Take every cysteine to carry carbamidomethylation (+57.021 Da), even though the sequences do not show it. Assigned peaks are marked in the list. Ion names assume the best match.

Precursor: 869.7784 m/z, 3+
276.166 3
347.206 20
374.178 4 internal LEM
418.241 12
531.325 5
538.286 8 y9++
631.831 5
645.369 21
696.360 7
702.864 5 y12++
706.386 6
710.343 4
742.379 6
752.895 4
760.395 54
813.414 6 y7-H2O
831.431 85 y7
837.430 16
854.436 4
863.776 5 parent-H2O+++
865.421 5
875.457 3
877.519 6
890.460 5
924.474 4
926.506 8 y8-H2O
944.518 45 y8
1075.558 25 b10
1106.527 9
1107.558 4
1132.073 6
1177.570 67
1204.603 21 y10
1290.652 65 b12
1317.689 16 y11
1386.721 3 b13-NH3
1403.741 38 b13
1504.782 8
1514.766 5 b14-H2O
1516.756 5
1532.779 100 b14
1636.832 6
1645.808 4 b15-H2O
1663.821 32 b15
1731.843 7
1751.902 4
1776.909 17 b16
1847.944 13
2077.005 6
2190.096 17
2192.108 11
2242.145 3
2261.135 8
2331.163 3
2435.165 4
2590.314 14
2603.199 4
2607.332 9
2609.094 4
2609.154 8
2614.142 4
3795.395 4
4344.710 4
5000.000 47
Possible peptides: {"TDSFNLVANLKSLEMLILDEADR": "90%"}
Chemical formula: C113H187N29O39S; Calculated monoisotopic mass: 2606.3262 Da; Precursor error: -4.9 ppm; Matched intensity: 51%; Backbone bonds with an ion: 7 of 22; Measured neutral mass: 2606.313 Da; Stretches of unproven order: T1-L10, I17-R23

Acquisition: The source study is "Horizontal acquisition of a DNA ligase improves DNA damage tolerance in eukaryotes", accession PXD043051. organism=Adineta vaga. Cleaved with trypsin. Analysis was carried out on timsTOF Pro.